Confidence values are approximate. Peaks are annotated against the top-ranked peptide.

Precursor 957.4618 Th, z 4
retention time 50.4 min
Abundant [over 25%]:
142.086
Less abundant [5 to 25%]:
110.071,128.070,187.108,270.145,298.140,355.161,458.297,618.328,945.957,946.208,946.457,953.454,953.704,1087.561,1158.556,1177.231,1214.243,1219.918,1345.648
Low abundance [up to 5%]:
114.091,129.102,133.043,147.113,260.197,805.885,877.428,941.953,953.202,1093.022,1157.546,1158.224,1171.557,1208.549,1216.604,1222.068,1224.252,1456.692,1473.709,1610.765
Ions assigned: [(147.11, "y1 +K"), (260.20, "y2 +L"), (458.30, "y4 +PT"), (618.33, "y5 +C[Carbamidomethyl]"), (877.43, "y7 +C[Carbamidomethyl]V"), (1087.56, "y9 +PL"), (1216.60, "y10 +E"), (1345.65, "y11 +E"), (1473.71, "y12 +Q"), (1610.77, "y13 +H"), (805.89, "y13++"), (1158.22, "y28+++"), (355.16, "b3 +[Acetyl]-PQS"), (129.10, "y1-H2O"), (1456.69, "y12-NH3"), (953.20, "prec-NH3++++"), (110.07, "H immonium"), (133.04, "C(cam) immonium"), (953.45, "prec-NH3++++ 13C"), (953.70, "prec-NH3++++ 13C2"), (1158.56, "y28+++ 13C")]
Sequence: [Acetyl]-PQSPQQRPPLLQQC[Carbamidomethyl]C[Carbamidomethyl]NELHQEEPLC[Carbamidomethyl]VC[Carbamidomethyl]PTLK
Match confidence: fairly high, 90%
Elemental formula: C161H260N48O52S4
Error: +3.2 ppm
Residues the ladder does not order: P1-S3, P4-L18, P23-L24, C25-V26, P28-T29

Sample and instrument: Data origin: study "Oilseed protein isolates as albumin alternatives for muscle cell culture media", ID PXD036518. The proteins underwent trypsin digestion. The measurements used Orbitrap Exploris 480 as the mass spectrometer and HCD for fragmentation.